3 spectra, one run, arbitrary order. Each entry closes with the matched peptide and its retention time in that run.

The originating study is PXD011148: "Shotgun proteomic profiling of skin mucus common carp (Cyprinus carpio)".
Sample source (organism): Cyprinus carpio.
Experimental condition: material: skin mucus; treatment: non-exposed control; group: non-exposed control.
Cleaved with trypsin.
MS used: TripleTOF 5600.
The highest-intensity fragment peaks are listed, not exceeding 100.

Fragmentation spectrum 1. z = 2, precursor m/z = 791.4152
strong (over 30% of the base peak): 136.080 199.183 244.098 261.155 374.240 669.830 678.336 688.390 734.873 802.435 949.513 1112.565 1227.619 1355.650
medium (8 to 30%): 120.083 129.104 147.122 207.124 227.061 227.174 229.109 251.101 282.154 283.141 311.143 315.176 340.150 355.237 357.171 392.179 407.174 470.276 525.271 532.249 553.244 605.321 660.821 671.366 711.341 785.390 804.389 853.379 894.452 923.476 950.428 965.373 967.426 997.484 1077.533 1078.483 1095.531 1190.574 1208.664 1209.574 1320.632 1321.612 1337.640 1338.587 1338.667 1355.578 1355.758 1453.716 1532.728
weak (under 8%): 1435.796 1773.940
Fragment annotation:
120.083 Imm-F
199.183 a2
227.174 b2
261.155 y2
355.237 b3
374.240 y3
669.830 y11-NH3^2+
671.366 y6-NH3
678.336 y11^2+
688.390 y6
734.873 y12^2+
802.435 y7
894.452 b7
949.513 y8
1095.531 y9-NH3
1112.565 y9
1190.574 b10-H2O
1209.574 y10-H2O
1227.619 y10
1337.640 y11-H2O
1355.650 y11
Peptide: LLQDYFNGKELNK (confidence 99%)
Retention time: 43.7 min

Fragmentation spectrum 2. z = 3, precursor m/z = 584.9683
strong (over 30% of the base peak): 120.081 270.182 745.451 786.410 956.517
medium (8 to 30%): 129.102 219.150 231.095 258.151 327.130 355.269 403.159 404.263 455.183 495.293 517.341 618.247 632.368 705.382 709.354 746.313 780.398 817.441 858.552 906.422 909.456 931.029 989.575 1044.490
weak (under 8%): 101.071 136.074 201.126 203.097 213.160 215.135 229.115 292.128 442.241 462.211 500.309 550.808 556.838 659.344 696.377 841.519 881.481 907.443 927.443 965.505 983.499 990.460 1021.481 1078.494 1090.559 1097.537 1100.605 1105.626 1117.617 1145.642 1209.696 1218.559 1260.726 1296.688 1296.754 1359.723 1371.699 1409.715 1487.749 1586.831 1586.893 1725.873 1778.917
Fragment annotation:
101.071 a1
136.074 Imm-Y
258.151 y2-H2O
327.130 b3-NH3
404.263 y3
455.183 b4-H2O
495.293 y8^2+
517.341 y4
550.808 y9-NH3^2+
618.247 b5-H2O
632.368 y5
696.377 y11-H2O^2+
705.382 y11^2+
745.451 y6
746.313 b6-H2O
841.519 y7-NH3
858.552 y7
989.575 y8
1100.605 y9-NH3
1218.559 b10-H2O
Peptide: QSQEYQMLLDIKTR (confidence 99%)
Retention time: 50.1 min

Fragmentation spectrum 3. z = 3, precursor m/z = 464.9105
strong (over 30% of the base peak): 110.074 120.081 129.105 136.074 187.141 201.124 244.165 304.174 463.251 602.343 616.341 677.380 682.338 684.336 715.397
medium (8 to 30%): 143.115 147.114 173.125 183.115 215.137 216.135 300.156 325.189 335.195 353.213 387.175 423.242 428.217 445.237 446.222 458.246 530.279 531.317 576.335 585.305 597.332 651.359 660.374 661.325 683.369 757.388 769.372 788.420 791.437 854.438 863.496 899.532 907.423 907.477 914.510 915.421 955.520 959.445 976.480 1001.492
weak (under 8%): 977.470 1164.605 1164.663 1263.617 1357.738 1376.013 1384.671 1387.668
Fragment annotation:
147.114 y1
201.124 a2
216.135 y2-H2O
300.156 b3
335.195 y3
445.237 y4-H2O
446.222 y4-NH3
463.251 y4
576.335 y5
677.380 y6
788.420 y7-H2O
907.477 y8
976.480 y9-H2O
977.470 y9-NH3
1164.605 y11
Peptide: EVAVSTETLQTSK (confidence 99%)
Retention time: 23.5 min